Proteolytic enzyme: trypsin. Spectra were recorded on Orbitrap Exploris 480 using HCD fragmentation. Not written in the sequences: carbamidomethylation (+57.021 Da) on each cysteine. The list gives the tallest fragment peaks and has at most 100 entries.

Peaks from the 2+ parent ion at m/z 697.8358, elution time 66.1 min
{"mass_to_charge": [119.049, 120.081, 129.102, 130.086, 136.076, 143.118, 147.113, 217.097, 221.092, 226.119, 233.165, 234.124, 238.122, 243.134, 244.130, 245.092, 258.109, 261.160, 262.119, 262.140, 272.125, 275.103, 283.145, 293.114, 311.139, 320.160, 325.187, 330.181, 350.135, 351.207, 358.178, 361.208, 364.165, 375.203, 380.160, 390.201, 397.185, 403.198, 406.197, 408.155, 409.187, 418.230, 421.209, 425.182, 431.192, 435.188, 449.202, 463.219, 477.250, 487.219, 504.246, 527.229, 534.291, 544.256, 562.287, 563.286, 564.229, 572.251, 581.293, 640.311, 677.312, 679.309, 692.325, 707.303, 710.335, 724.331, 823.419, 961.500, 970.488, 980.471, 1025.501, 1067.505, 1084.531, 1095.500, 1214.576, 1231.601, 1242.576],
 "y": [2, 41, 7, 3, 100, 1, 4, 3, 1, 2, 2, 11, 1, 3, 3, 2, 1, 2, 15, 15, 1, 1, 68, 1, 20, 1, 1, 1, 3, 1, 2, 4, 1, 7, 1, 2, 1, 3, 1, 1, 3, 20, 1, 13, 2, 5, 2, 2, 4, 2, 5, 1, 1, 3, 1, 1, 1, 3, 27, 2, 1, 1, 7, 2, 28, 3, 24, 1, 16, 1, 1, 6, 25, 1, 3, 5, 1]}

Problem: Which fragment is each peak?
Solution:
y1 +K: 147.113
y2 +D: 262.140
y3 +V: 361.208
y4 +G: 418.230
y5 +Y: 581.293
y6 +E: 710.335
y7 +I: 823.419
y8 +F: 970.488
y9 +N: 1084.531
y10 +F: 1231.601
b2 +YF: 311.139
b3 +N: 425.182
b4 +F: 572.251
y1-H2O: 129.102
y1-NH3: 130.086
y2-H2O: 244.130
y5-H2O: 563.286
y6-H2O: 692.325
y9-NH3: 1067.505
y10-NH3: 1214.576
b3-NH3: 408.155
a2: 283.145
a3: 397.185
a4: 544.256
int YG: 221.092
int FI-CO: 233.165
int FN-CO: 234.124
int IE: 243.134
int FI: 261.160
int FN: 262.119
int GVD: 272.125
int EY-H2O: 275.103
int EY: 293.114
int YGV: 320.160
int EYG: 350.135
int NFI: 375.203
int FIE: 390.201
int IEY: 406.197
int FNF: 409.187
int YGVD: 435.188
int EYGV: 449.202
int IEYG: 463.219
int NFIE: 504.246
imm. F: 120.081
imm. Y: 136.076

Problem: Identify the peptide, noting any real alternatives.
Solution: YFNFIEYGVDK (near certain, 99%)

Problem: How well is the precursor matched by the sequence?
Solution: A theoretical m/z of 697.8350 puts the error at +1.2 ppm.